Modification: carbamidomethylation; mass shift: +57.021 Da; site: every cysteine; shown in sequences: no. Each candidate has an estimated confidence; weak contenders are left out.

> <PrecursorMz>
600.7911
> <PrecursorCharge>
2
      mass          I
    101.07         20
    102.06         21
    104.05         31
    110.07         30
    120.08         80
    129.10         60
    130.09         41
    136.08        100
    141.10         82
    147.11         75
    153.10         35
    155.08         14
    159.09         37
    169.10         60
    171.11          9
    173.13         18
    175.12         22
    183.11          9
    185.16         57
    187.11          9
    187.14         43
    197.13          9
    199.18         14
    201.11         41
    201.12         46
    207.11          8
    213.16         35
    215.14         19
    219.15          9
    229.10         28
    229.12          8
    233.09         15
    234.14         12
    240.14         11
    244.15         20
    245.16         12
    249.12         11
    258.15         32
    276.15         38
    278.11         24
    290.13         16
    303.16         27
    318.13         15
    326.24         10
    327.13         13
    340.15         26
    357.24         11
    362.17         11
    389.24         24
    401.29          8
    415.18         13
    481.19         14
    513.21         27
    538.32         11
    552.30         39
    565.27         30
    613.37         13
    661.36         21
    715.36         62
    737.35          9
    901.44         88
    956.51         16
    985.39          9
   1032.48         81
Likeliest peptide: APMWYYIEK
Probability: 0.99
Modifications: none
Elemental formula: C59H81N11O14S
Calculated mass: 1199.5685 Da
Explained intensity: 58%
Bonds covered: 8 of 8
Neutral mass: 1199.568 Da
Order not fixed by the main ion series: none
Ions assigned:
136.08: immonium Y
901.44: y6
141.10: a2
1032.48: y7
147.11: y1
715.36: y5
129.10: y1-H2O
169.10: b2
201.11: internal PM-CO
130.09: y1-NH3
552.30: y4
276.15: y2
159.09: immonium W
258.15: y2-H2O
104.05: immonium M
565.27: y8²⁺
229.10: internal PM
513.21: internal WYY
389.24: y3
102.06: immonium E
290.13: internal MW-CO
318.13: internal MW
481.19: internal MWY
415.18: internal PMW
327.13: internal YY

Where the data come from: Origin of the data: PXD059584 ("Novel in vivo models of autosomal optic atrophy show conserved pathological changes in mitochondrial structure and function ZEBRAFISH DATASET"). Organism: Danio rerio. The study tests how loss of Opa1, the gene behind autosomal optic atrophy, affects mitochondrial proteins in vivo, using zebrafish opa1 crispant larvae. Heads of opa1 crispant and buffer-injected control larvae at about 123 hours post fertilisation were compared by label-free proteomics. Conditions of this sample: material: larval heads. enzyme=trypsin. Which instrument? Q Exactive. Peaks come from MaxQuant's processed lists, in which most multiply charged fragments are given as 1+.